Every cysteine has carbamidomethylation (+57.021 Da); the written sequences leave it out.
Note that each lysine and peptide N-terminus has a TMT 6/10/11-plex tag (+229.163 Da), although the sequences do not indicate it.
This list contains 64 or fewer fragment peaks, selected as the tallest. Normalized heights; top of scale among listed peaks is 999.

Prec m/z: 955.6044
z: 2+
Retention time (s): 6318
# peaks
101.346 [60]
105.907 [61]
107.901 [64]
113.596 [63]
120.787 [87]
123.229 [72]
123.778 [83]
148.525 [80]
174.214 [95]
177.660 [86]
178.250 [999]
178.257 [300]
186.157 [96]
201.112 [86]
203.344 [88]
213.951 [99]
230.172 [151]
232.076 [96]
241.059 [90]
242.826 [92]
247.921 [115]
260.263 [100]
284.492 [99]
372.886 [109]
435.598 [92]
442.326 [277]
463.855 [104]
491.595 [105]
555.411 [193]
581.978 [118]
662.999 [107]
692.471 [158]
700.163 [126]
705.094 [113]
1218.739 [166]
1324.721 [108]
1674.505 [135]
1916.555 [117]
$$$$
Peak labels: y9 1218.739, b2 442.326, b3 555.411, b4 692.471, whole tag 230.172
Matches:
  VLLHPLVESVAFK: 90%
Chemical formula: C86[13C]8H154N18[15N]2O21
Mass error: +7.1 ppm
Explained intensity: 18%
From protein: Polypeptide-transport-associated domain protein FtsQ-type (Dhaf_4059, B8FT53)
Position in protein: 75-87

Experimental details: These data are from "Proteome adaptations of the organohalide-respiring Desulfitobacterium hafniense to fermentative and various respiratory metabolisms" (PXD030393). Sample organism: Desulfitobacterium hafniense DCB-2. Recorded for this sample: strain: DCB-2; material: cells; extract: OFF-Gel peptide fraction; fraction: 09. Digested with trypsin. Instrument: Orbitrap Fusion Lumos; fragmentation: HCD.